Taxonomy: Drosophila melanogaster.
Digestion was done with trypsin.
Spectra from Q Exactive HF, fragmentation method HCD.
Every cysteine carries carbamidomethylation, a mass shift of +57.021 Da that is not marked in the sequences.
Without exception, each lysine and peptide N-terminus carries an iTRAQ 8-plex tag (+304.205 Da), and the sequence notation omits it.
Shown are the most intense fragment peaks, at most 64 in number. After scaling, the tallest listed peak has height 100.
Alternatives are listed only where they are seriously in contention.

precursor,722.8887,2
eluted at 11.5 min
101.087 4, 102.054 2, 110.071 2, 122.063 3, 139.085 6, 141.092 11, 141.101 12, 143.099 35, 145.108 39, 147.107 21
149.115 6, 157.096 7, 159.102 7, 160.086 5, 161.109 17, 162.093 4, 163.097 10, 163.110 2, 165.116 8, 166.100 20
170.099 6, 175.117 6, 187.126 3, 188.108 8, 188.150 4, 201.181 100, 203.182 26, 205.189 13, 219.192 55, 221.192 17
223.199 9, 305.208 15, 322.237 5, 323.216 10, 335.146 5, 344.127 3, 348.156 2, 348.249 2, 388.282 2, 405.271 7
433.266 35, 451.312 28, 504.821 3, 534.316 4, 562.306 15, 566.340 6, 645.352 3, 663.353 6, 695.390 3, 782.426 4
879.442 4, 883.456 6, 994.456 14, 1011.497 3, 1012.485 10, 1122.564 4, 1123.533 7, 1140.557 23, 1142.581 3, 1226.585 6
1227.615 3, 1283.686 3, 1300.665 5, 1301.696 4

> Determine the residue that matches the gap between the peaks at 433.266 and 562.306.
The interval measures 129.040 and matches glutamate (E), residue mass 129.043.

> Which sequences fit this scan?
QETSEDK
Probability correct: 0.99
Alternatives: nothing close

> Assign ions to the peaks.
102.054 -> immonium E, 305.208 -> intact tag, 405.271 -> a1, 433.266 -> b1, 451.312 -> y1, 534.316 -> a2, 562.306 -> b2, 566.340 -> y2, 645.352 -> b3-H2O, 663.353 -> b3, 695.390 -> y3, 782.426 -> y4, 879.442 -> b5, 883.456 -> y5, 994.456 -> b6, 1012.485 -> y6

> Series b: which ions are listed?
b1, b2, b3, b5 and b6.

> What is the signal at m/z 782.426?
It is y4 at m/z 782.426: the last 4 residues (SEDK), charge 1+.